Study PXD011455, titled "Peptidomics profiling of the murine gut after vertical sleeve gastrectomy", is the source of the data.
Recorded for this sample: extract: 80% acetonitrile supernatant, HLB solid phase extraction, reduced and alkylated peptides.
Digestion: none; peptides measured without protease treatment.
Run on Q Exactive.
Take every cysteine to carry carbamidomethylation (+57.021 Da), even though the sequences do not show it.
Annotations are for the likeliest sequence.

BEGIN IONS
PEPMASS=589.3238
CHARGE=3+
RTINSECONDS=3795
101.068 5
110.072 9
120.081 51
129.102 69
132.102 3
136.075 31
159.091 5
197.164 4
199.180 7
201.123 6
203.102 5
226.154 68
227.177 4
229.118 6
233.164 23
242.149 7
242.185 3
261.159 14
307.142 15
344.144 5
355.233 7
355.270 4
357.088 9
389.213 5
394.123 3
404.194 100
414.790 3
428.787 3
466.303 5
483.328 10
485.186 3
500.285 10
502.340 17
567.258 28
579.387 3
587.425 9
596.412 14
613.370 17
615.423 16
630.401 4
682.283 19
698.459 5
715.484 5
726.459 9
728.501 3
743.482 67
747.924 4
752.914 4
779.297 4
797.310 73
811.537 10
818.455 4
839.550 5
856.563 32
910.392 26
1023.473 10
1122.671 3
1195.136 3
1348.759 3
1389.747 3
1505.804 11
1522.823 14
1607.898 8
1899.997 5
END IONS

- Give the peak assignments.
  - 307.142: y2
- 404.194: y3
- 567.258: y4
- 682.283: y5
- 797.310: y6
- 910.392: y7
- 1023.473: y8
- 1505.804: y12
- 261.159: b2
- 502.340: b4
- 615.423: b5
- 743.482: b6
- 856.563: b7
- 428.787: b7^2
- 779.297: y6-H2O
- 726.459: b6-NH3
- 839.550: b7-NH3
- 233.164: a2
- 587.425: a5
- 715.484: a6
- 201.123: LD-CO internal
- 226.154: PK internal
- 229.118: LD internal
- 242.149: IQ internal
- 242.185: LK internal
- 344.144: LDD internal
- 355.233: IIQ internal
- 355.270: LKI internal
- 394.123: DDY internal
- 483.328: KIIQ internal
- 120.081: imm. F
- 136.075: imm. Y

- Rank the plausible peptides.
  1. FLKIIQLLDDYPKC | 0.99

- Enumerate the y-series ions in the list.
  y2, y3, y4, y5, y6, y7, y8 and y12.

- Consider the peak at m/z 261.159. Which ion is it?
  The annotation at m/z 261.159 is b2, which stands for the first 2 residues (FL), charge 1+.